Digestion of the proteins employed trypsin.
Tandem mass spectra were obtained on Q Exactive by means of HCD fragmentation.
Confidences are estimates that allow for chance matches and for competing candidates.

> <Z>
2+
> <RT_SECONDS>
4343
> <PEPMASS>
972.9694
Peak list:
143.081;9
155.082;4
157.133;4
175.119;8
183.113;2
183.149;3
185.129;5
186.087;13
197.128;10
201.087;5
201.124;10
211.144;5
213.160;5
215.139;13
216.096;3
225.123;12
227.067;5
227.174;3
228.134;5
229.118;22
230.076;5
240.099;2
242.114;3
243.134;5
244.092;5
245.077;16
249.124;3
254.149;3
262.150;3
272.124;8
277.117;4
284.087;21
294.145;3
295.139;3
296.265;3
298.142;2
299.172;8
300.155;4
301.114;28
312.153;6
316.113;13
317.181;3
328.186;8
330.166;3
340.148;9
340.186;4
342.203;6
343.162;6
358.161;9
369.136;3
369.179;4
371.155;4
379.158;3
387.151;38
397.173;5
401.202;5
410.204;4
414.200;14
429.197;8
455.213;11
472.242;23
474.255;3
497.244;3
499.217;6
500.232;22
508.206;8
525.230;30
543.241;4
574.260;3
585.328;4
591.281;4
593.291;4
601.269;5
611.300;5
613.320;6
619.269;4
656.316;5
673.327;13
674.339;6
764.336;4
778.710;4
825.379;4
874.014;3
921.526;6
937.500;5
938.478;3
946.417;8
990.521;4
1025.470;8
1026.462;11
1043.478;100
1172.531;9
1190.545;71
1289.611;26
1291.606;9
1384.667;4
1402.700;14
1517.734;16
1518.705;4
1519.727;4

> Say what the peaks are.
  175.119 y(1)+ +R
  262.150 y(2)+ +S
  673.327 y(5)+ +TFY
  946.417 y(8)+ +GSE
  1043.478 y(9)+ +P
  1190.545 y(10)+ +F
  1289.611 y(11)+ +V
  1402.700 y(12)+ +L
  1517.734 y(13)+ +D
  243.134 b(2)+ +EL
  300.155 b(3)+ +G
  543.241 b(5)+ +QD
  656.316 b(6)+ +L
  1025.470 y(9)-H2O+
  1026.462 y(9)-NH3+
  1172.531 y(10)-H2O+
  225.123 b(2)-H2O+
  410.204 b(4)-H2O+
  525.230 b(5)-H2O+
  215.139 a(2)+
  155.082 internal-PG
  186.087 internal-GQ
  201.124 internal-DL-CO
  213.160 internal-LV
  216.096 internal-QD-CO
  229.118 internal-DL
  242.114 internal-PGS
  244.092 internal-QD
  249.124 internal-TF
  299.172 internal-LGQ
  301.114 internal-GQD
  328.186 internal-DLV
  371.155 internal-PGSE
  414.200 internal-LGQD
  499.217 internal-TFYS
  619.269 internal-PGSETF

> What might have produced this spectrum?
ELGQDLVFPGSETFYSR
Est. probability: 0.99
Other possibilities: n/a

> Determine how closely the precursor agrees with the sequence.
m/z calculated: 972.9705. Resulting error: -1.2 ppm.

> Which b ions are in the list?
b2, b3, b5 and b6.